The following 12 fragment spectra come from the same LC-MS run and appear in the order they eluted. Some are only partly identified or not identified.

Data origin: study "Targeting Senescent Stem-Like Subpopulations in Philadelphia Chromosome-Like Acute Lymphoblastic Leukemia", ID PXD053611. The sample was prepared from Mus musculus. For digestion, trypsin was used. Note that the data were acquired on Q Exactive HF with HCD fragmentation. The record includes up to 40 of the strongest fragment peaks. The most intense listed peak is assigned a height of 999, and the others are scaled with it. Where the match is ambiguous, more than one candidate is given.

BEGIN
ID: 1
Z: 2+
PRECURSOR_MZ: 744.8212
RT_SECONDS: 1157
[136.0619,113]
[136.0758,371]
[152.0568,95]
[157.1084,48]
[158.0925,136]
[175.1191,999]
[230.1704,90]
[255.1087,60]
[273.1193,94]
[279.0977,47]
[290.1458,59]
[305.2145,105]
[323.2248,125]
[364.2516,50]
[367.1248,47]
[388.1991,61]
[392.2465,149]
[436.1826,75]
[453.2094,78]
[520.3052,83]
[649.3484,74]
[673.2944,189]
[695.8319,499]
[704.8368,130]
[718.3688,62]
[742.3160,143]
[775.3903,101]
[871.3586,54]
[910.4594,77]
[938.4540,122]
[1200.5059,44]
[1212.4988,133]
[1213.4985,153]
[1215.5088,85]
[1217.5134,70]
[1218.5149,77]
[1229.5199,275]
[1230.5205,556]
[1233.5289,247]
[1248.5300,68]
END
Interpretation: [+304.2071]-SQES[+79.9663]GYYDR (0.99)
Calculated mass: 1487.6254 Da; Error: +1.6 ppm; Bonds covered: 7 of 8
Assignments:
- y1, 175.1191
- precursor-H3PO4(2+), 695.8319
- imm Y, 136.0758
- y5, 673.2944
- b1, 392.2465
- y6-H3PO4, 742.3160
- y1-NH3, 158.0925
- b6-H3PO4, 938.4540
- cleaved tag, 305.2145
- b5-H3PO4, 775.3903
- y2-NH3, 273.1193
- b2, 520.3052
- y3, 453.2094
- y3-NH3, 436.1826
- b3, 649.3484
- b4-H3PO4, 718.3688
- y2, 290.1458
- y7-H3PO4, 871.3586
- a1, 364.2516
- y1-H2O, 157.1084
- YD internal, 279.0977

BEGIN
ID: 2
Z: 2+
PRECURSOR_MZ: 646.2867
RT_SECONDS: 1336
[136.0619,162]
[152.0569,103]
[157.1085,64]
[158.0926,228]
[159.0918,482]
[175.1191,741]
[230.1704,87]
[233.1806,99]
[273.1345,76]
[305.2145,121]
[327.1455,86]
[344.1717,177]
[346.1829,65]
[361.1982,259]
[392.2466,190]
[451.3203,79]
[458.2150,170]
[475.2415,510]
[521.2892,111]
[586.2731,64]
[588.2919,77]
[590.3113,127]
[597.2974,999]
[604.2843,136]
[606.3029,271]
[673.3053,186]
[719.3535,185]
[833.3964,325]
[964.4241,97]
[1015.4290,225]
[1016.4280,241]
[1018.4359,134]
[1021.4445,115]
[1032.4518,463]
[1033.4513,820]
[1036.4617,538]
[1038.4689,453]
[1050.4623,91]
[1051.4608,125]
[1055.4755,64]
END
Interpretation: [+304.2071]-SES[+79.9663]ENWR (0.95)
Calculated mass: 1290.5566 Da; Error: +1.7 ppm; Bonds covered: 6 of 6; Organism: Mus musculus
Assignments:
- precursor-H3PO4(2+), 597.2974
- y1, 175.1191
- y3, 475.2415
- imm W, 159.0918
- b5-H3PO4, 833.3964
- y2, 361.1982
- y1-NH3, 158.0926
- b1, 392.2466
- y5-H3PO4, 673.3053
- b4-H3PO4, 719.3535
- y2-NH3, 344.1717
- y3-NH3, 458.2150
- y4, 604.2843
- b3-H3PO4, 590.3113
- cleaved tag, 305.2145
- b2, 521.2892
- y4-H2O, 586.2731
- y1-H2O, 157.1085

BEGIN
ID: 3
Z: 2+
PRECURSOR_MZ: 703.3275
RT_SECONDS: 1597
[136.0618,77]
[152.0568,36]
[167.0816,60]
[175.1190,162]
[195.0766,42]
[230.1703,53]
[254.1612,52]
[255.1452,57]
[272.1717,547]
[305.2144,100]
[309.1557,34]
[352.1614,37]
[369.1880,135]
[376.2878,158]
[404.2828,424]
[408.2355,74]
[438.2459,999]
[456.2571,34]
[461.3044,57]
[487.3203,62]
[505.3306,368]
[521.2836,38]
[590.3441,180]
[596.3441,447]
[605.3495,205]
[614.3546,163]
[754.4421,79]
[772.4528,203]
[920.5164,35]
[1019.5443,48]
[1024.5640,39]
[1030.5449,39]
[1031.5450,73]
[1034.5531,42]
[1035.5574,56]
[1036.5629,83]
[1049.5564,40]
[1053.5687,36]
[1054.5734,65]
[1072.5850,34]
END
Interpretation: [+304.2071]-VTPST[+79.9663]PS[+79.9663]PR (0.85); else [+304.2071]-VTPS[+79.9663]TPS[+79.9663]PR (0.15)
Same sequence; the site is what is uncertain.
Calculated mass: 1404.6376 Da; Error: +2.0 ppm; Bonds covered: 4 of 8; Organism: Mus musculus
Assignments, taking the likeliest candidate:
- y4-H3PO4, 438.2459
- y2, 272.1717
- b1, 404.2828
- b2, 505.3306
- b5-H3PO4, 772.4528
- y1, 175.1190
- a1, 376.2878
- cleaved tag, 305.2144
- b2-H2O, 487.3203
- y2-NH3, 255.1452
- y2-H2O, 254.1612

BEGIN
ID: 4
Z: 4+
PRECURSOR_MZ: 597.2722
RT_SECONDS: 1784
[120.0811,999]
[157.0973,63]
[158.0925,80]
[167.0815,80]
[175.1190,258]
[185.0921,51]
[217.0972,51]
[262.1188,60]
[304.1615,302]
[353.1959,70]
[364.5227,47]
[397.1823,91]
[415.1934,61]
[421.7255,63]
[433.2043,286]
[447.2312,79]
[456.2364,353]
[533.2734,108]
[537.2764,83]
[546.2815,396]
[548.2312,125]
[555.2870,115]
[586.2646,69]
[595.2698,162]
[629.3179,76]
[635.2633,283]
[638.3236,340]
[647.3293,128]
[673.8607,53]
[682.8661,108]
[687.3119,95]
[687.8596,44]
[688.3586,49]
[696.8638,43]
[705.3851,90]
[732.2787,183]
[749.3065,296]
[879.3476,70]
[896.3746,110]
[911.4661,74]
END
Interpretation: [+304.2071]-ERDHS[+79.9663]PTPSVFNSDEER (0.98)
Calculated mass: 2385.0559 Da; Error: +1.6 ppm; Bonds covered: 9 of 16; Organism: Mus musculus
Assignments:
- imm F, 120.0811
- b5-H3PO4(2+), 456.2364
- y2, 304.1615
- y6, 749.3065
- y3, 433.2043
- y5, 635.2633
- y1, 175.1190
- y6-NH3, 732.2787
- b7-H2O(2+), 595.2698
- b9-H3PO4(2+), 647.3293
- y4, 548.2312
- b7-H3PO4(2+), 555.2870
- y7, 896.3746
- b9-H2O(2+), 687.3119
- b3, 705.3851
- y1-NH3, 158.0925
- PS-H2O internal, 167.0815
- b5-H3PO4, 911.4661
- y7-NH3, 879.3476
- b3(2+), 353.1959
- PS-CO internal, 157.0973
- b4(2+), 421.7255
- y3-H2O, 415.1934
- FN internal, 262.1188
- PS internal, 185.0921
- b3-NH3, 688.3586
- b10-H3PO4(2+), 696.8638

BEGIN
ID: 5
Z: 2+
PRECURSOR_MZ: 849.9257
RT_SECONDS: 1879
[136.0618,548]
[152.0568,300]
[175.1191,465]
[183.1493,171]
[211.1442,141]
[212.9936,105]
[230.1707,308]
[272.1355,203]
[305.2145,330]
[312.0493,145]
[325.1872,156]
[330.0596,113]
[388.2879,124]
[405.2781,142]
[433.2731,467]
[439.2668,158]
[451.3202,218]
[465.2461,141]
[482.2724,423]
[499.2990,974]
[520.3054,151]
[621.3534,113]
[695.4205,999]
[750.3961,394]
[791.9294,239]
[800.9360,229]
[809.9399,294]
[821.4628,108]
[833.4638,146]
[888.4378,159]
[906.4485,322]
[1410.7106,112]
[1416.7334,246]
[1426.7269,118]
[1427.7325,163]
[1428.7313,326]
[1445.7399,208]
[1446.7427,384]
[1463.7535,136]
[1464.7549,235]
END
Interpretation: [+304.2071]-QSTESS[+79.9663]PVPLNR (0.90); else [+304.2071]-QSTES[+79.9663]SPVPLNR (0.10)
Same sequence; the site is what is uncertain.
Calculated mass: 1697.8310 Da; Error: +3.4 ppm; Bonds covered: 7 of 11; Organism: Mus musculus
Assignments, taking the likeliest candidate:
- y6, 695.4205
- y4, 499.2990
- b1, 433.2731
- y1, 175.1191
- y4-NH3, 482.2724
- b4, 750.3961
- cleaved tag, 305.2145
- b6-H3PO4, 906.4485
- precursor-H3PO4(2+), 800.9360
- y2-NH3, 272.1355
- PL-CO internal, 183.1493
- PLN internal, 325.1872
- b2, 520.3054
- a1, 405.2781
- PL internal, 211.1442
- b3, 621.3534

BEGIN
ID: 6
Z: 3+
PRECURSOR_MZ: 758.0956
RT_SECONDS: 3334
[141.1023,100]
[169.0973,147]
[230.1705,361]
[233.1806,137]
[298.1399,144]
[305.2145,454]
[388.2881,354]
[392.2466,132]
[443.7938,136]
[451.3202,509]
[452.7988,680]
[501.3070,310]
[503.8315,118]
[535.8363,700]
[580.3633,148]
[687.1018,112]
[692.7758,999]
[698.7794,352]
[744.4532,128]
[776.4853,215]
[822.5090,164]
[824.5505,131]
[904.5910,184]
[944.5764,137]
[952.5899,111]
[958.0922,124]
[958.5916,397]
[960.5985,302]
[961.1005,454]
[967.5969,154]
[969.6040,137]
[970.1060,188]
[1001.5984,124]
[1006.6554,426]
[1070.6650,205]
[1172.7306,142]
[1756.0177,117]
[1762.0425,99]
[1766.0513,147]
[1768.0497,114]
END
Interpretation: [+304.2071]-SK[+304.2071]LS[+79.9663]PS[+79.9663]PSLRK[+304.2071] (0.98)
Calculated mass: 2271.2575 Da; Error: +3.3 ppm; Bonds covered: 4 of 10; Organism: Mus musculus
Assignments:
- y7-H3PO4(2+), 535.8363
- y5(2+), 452.7988
- y1, 451.3202
- cleaved tag, 305.2145
- b4-H3PO4, 1006.6554
- y7-H3PO4, 1070.6650
- y5, 904.5910
- y5-H2O(2+), 443.7938
- b1, 392.2466
- b2, 824.5505
- b4-H3PO4(2+), 503.8315

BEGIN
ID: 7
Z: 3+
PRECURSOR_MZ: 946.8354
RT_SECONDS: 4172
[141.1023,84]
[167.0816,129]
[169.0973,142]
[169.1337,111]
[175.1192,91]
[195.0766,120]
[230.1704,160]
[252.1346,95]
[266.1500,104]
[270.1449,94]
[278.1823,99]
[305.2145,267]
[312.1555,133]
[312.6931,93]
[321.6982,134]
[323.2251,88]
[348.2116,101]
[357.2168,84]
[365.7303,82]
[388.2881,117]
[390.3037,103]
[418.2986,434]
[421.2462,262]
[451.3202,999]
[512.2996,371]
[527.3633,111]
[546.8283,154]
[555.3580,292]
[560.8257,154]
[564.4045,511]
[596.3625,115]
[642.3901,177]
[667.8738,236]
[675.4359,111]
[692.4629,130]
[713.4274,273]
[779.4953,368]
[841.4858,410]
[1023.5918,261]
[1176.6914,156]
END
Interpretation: [+304.2071]-LHSAQLS[+79.9663]PVDETPATQSQLK[+304.2071] (0.99)
Calculated mass: 2837.4821 Da; Error: +0.8 ppm; Bonds covered: 10 of 19; Organism: Mus musculus
Assignments:
- y1, 451.3202
- y2, 564.4045
- b1, 418.2986
- b5, 841.4858
- b7-H3PO4(2+), 512.2996
- y4, 779.4953
- b2, 555.3580
- b4, 713.4274
- cleaved tag, 305.2145
- b5(2+), 421.2462
- b7-H3PO4, 1023.5918
- b10-H3PO4(2+), 667.8738
- b3, 642.3901
- y8, 1176.6914
- b8-H3PO4(2+), 560.8257
- PA internal, 169.0973
- b3(2+), 321.6982
- PVD internal, 312.1555
- y3, 692.4629
- y3-NH3, 675.4359
- a2, 527.3633
- a1, 390.3037
- b4-H2O(2+), 348.2116
- b2(2+), 278.1823
- TPA-H2O internal, 252.1346
- TPA internal, 270.1449
- b3-H2O(2+), 312.6931
- b4(2+), 357.2168
- PA-CO internal, 141.1023

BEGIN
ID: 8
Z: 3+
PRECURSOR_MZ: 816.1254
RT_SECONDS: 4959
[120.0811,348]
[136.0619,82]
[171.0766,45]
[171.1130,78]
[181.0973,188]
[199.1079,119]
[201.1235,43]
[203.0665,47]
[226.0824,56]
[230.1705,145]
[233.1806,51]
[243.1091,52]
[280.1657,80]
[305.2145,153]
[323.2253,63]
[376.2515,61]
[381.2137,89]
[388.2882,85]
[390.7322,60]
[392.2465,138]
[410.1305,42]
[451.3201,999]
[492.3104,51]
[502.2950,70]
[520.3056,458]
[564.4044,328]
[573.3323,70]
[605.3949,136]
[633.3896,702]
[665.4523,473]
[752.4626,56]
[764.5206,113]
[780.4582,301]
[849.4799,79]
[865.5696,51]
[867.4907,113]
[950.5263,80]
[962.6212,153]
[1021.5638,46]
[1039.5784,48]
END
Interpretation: unassigned
Several fragments fit a peptide of similar m/z: [+304.2071]-SQIFSTASDNQPTVTIK[+304.2071]/3 at m/z 815.79, with y1 451.3201, b2 520.3056, y2 564.4044, b3 633.3896, y3 665.4523, y4 764.5206, b4 780.4582, y5 865.5696, b5 867.4907, y6 962.6212, b7 1039.5784

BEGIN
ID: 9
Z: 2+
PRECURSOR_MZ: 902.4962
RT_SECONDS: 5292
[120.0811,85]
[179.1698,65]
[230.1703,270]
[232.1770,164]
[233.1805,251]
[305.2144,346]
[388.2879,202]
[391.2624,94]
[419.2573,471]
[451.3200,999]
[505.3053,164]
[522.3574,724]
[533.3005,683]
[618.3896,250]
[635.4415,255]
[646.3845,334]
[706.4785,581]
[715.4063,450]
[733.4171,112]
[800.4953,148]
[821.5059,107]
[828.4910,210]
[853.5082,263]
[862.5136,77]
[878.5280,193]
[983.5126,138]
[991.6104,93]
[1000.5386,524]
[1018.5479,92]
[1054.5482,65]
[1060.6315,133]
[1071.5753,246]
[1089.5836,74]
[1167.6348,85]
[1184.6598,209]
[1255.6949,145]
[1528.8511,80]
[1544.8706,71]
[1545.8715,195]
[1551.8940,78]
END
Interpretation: [+304.2071]-NNLS[+79.9663]LGDALAK[+304.2071] (0.99)
Calculated mass: 1802.9789 Da; Error: -0.6 ppm; Bonds covered: 10 of 10; Organism: Mus musculus
Assignments:
- y1, 451.3200
- y2, 522.3574
- b2, 533.3005
- y4, 706.4785
- b7-H3PO4, 1000.5386
- b1, 419.2573
- b4-H3PO4, 715.4063
- cleaved tag, 305.2144
- b3, 646.3845
- precursor-H3PO4(2+), 853.5082
- y3, 635.4415
- a3, 618.3896
- b8-H3PO4, 1071.5753
- b5-H3PO4, 828.4910
- b9-H3PO4, 1184.6598
- y6, 878.5280
- a2, 505.3053
- b10-H3PO4, 1255.6949
- y8-H3PO4, 1060.6315
- y5, 821.5059
- a1, 391.2624
- y7, 991.6104

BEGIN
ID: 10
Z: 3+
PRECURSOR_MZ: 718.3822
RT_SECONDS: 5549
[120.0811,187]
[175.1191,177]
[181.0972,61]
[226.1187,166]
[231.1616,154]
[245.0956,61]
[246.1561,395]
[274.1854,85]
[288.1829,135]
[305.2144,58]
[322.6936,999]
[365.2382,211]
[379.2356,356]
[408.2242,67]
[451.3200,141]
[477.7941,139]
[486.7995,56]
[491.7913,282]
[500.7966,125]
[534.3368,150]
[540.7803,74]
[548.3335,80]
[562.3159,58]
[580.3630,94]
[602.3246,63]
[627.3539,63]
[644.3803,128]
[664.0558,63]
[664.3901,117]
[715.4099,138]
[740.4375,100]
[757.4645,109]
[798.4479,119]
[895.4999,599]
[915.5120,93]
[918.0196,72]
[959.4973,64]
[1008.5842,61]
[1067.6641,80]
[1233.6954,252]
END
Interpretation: no reliable match

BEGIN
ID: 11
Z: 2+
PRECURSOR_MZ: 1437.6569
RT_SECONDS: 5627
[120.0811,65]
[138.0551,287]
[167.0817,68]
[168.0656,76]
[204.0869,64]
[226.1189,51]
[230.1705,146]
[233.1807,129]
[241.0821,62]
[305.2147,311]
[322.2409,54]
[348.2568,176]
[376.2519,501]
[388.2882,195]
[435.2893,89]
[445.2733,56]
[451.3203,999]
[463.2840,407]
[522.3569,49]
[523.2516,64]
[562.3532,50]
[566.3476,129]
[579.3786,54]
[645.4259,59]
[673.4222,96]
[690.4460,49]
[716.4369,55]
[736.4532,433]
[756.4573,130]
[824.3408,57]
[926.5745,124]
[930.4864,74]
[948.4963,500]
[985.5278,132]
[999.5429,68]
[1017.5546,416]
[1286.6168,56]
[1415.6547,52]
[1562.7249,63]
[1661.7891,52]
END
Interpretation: [+304.2071]-ASPIT[+79.9663]NDGEDEFVPS[+79.9663]DGLDK[+304.2071] (0.99)
Calculated mass: 2873.2906 Da; Error: +3.0 ppm; Bonds covered: 6 of 19; Organism: Mus musculus
Assignments:
- y1, 451.3203
- b1, 376.2519
- y4, 736.4532
- y7-H3PO4, 1017.5546
- b2, 463.2840
- cleaved tag, 305.2147
- a1, 348.2568
- b7-H3PO4, 985.5278
- b5-H3PO4, 756.4573
- y2, 566.3476
- b4, 673.4222
- a2, 435.2893
- imm F, 120.0811
- b12-H3PO4, 1562.7249
- a4, 645.4259
- b10-H3PO4, 1286.6168
- b2-H2O, 445.2733
- b13-H3PO4, 1661.7891
- b11-H3PO4, 1415.6547

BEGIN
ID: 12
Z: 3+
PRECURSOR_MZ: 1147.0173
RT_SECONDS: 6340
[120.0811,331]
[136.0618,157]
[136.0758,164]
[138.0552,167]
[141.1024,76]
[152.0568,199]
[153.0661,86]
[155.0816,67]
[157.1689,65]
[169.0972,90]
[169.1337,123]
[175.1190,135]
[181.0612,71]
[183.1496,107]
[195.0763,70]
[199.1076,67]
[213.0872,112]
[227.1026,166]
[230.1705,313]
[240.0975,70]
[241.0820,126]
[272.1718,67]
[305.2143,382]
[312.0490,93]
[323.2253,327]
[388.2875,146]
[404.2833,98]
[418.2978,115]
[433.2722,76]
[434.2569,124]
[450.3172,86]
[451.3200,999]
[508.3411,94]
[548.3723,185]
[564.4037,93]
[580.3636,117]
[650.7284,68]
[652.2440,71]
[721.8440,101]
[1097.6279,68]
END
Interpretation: no peptide assigned